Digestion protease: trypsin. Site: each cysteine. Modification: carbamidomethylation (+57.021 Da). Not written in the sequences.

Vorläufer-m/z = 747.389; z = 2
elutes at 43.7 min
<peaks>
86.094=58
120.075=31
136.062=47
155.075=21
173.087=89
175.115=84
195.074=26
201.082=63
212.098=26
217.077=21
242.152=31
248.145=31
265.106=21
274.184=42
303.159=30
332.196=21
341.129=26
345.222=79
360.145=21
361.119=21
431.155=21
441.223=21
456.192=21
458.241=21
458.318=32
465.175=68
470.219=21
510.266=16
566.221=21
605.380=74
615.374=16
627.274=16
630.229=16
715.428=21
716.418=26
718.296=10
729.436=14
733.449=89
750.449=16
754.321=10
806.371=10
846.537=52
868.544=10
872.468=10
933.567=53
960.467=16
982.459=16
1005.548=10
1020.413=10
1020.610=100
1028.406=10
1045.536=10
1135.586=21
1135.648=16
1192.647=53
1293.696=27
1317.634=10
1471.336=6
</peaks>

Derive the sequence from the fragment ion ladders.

With a charge of 2+, the precursor at m/z 747.389 amounts to 1492.763 Da as a neutral molecule.

Here is the y series, read from the C-terminus and starting from water plus a proton (19.018):
y1 175.115: +156.097 = R
y2 274.184: +99.069 = V
y3 345.222: +71.038 = A
y4 458.318: +113.096 = L/I
y5 605.380: +147.062 = F
y6 733.449: +128.069 = Q
y7 846.537: +113.088 = L/I
y8 933.567: +87.030 = S
y9 1020.610: +87.043 = S
y11 1192.647: +172.037 = tentatively D + G, order unknown
y12 1293.696: +101.049 = T
Last y ion to whole peptide (MH+): 200.07 = tentatively A + E, order unknown

Putting the steps together: <200.07>T<172.037>SSLQFLAVR. This is not a full sequence. Leu and Ile weigh the same, so both are written L.

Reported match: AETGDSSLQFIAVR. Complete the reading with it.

200.07: AE, 200.080 by calculation
172.037: GD, 172.048 by calculation
Whole peptide: calculated 1492.752 Da, measured 1492.763.

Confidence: almost certain, 99%
Interpreted peaks:
1020.610	y9
173.087	a2
733.449	y6
175.115	y1
345.222	y3
605.380	y5
201.082	b2
86.094	Imm-L/I
933.567	y8
1192.647	y11
846.537	y7
274.184	y2
458.318	y4
242.152	LQ internal
1293.696	y12
716.418	y6-17
332.196	FIA internal
456.192	b5-18
1135.586	y10
630.229	b7-18